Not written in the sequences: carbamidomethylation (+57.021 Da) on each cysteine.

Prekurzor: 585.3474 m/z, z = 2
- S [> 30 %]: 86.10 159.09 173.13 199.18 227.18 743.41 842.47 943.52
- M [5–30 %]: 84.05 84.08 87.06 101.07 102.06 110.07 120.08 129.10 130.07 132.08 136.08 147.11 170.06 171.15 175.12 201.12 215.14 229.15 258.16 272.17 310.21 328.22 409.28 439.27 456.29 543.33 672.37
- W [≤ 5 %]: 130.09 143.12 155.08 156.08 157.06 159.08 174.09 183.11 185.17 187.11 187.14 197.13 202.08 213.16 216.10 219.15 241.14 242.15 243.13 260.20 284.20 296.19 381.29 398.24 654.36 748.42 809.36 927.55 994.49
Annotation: {"175.12": "y1", "456.29": "y4", "543.33": "y5", "272.17": "y5(2+)", "672.37": "y6", "743.41": "y7", "842.47": "y8", "943.52": "y9", "227.18": "b2", "328.22": "b3", "439.27": "y4-17", "654.36": "y6-18", "310.21": "b3-18", "409.28": "b4-18", "199.18": "a2", "173.13": "internal-TV-28", "183.11": "internal-TV-18", "187.14": "internal-IT-28", "197.13": "internal-IT-18", "201.12": "internal-TV", "215.14": "internal-IT", "84.05": "Imm-E-18", "86.10": "Imm-L/I", "102.06": "Imm-E"}
Putative IDs:
  LITVAESPLAR (almost certain, 99%)
Modified residues: none
Precursor mass error: -1.1 ppm
Matched intensity: 71%
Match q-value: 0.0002
Precursor neutral mass: 1168.680 Da
Residues the ladder does not order: P8-A10

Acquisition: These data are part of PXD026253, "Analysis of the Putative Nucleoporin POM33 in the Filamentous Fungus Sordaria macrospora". This sample is of Sordaria macrospora origin. Conditions of this sample: material: mycelium; medium: biomalt maize medium (BMM), liquid; time: 3 days growth; extract: anti-TagRFP-T pulldown, in-gel tryptic digest. Proteins were subjected to digestion with trypsin. Measured on Q Exactive HF. Multiply charged fragments may be listed at their singly charged m/z, since the data were charge-deconvoluted.